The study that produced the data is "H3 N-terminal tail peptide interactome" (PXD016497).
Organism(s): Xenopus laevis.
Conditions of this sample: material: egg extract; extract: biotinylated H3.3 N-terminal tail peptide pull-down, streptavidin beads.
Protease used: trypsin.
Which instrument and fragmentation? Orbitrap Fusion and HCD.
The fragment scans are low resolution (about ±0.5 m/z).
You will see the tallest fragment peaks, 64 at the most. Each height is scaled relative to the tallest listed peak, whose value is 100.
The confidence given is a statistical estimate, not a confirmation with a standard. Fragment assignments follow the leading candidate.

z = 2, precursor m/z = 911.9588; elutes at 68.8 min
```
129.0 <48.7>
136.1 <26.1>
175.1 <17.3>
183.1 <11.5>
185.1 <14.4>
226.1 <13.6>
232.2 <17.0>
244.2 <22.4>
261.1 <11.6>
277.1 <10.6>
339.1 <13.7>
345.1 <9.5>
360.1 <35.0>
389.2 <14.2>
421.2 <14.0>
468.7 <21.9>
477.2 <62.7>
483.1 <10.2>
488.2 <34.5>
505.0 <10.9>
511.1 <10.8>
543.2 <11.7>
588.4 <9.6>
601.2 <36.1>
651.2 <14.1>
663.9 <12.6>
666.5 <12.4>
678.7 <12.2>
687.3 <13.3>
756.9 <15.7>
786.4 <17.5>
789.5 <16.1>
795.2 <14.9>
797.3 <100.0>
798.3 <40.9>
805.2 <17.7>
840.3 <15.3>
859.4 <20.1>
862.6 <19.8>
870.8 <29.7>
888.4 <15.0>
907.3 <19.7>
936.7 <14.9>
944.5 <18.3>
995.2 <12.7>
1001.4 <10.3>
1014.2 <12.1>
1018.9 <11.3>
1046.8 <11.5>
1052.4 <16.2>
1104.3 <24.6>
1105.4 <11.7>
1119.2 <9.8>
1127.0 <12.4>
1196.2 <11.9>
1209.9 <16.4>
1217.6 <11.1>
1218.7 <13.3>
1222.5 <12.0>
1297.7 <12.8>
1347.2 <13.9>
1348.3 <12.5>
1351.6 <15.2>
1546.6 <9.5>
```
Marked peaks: 175.1 is y1 +R; 232.2 is y2 +G; 360.1 is y3 +Q; 488.2 is y4 +Q; 601.2 is y5 +L; 797.3 is y7 +PV; 1104.3 is y9 +C[Trioxidation]R; 1217.6 is y10 +L; 1546.6 is y13 +SLE; 277.1 is b2 +FE; 477.2 is b4 +SL; 1222.5 is b10; 588.4 is b5-H2O; 798.3 is y7 isotope
Possible sequences:
- FESLELC[Trioxidation]RPVLQQGR - 85%
Precursor mass error: -0.7 ppm
Share of listed intensity explained: 35%
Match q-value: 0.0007